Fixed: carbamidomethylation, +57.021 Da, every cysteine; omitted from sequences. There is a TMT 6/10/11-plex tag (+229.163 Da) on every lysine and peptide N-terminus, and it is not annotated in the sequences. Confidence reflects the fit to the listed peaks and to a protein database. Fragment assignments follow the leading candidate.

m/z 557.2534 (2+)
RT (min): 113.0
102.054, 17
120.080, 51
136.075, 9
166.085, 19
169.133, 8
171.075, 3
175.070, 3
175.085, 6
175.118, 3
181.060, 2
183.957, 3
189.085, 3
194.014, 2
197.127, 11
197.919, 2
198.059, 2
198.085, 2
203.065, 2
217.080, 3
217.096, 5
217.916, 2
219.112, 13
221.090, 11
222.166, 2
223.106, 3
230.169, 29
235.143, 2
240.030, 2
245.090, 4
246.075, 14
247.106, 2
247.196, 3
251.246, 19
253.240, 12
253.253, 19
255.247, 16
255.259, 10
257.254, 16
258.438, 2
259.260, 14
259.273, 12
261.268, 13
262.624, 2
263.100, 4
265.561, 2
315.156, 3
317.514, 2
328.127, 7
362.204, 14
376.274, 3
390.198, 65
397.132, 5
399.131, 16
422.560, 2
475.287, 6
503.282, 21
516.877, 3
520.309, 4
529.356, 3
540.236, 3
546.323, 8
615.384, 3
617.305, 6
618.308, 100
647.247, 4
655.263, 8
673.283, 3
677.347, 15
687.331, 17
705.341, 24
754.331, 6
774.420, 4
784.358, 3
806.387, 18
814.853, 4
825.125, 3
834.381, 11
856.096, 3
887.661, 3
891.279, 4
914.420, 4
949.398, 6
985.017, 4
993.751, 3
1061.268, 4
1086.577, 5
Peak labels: {"618.308": "b3", "390.198": "b1", "120.080": "Imm-F", "230.169": "cleaved tag", "705.341": "b4", "503.282": "b2", "166.085": "y1", "806.387": "a5", "687.331": "b4-H2O", "102.054": "Imm-E", "677.347": "a4", "362.204": "a1", "834.381": "b5", "475.287": "a2", "263.100": "y2-NH3", "189.085": "int. SE-CO", "175.070": "int. DS-CO", "217.080": "int. SE", "203.065": "int. DS"}
Sequences that fit: {"CLDSENF": "very likely"}
Modifications: only the fixed ones
Molecular formula: C44[13C]4H73N10[15N]O17S
Monoisotopic mass: 1112.5011 Da
Precursor error: -8.0 ppm
Matched intensity: 52%
Backbone bonds with an ion: 6 of 6
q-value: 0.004
Organism: Mytilus galloprovincialis

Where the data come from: The material is from Mytilus galloprovincialis. Recorded for this sample: material: oocytes; multiplexed conditions: seawater control, DMSO 1.5 M, ethylene glycol 1.5 M, each cryoprotectant with flash freezing or monitored slow freezing; fraction: 1. Digestion was done with trypsin. Measured on LTQ Orbitrap Elite.